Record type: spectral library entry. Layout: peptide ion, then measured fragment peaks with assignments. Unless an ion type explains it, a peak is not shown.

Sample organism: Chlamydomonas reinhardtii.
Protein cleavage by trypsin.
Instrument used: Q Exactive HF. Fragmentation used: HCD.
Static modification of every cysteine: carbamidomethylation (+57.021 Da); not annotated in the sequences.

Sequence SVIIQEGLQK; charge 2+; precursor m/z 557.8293
<peaks>
1. (101.071 : 131) <Imm-Q>
2. (102.055 : 144) <Imm-E>
3. (129.102 : 234) <y1-18>
4. (130.087 : 155) <y1-17>
5. (147.113 : 266) <y1>
6. (159.113 : 1000) <a2>
7. (187.108 : 579) <b2>
8. (240.098 : 120) <int QE-18>
9. (258.108 : 156) <int QE>
10. (258.144 : 90) <y2-17>
11. (275.171 : 99) <y2>
12. (300.192 : 201) <b3>
13. (388.255 : 341) <y3>
14. (445.277 : 129) <y4>
15. (574.319 : 185) <y5>
16. (684.369 : 83) <y6-18>
17. (685.354 : 188) <y6-17>
18. (702.378 : 215) <y6>
19. (815.464 : 280) <y7>
20. (928.546 : 186) <y8>
</peaks>
Confidence: 0.99

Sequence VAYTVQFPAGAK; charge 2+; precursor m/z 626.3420
<peaks>
1. (101.071 : 146) <Imm-Q>
2. (120.081 : 151) <Imm-F>
3. (129.102 : 161) <y1-18>
4. (136.076 : 1000) <Imm-Y>
5. (143.118 : 312) <a2>
6. (171.113 : 188) <b2>
7. (443.262 : 560) <y5>
8. (590.330 : 256) <y6>
9. (701.364 : 180) <y7-17>
10. (718.390 : 160) <y7>
11. (817.458 : 176) <y8>
12. (918.502 : 191) <y9>
</peaks>
Confidence: 0.99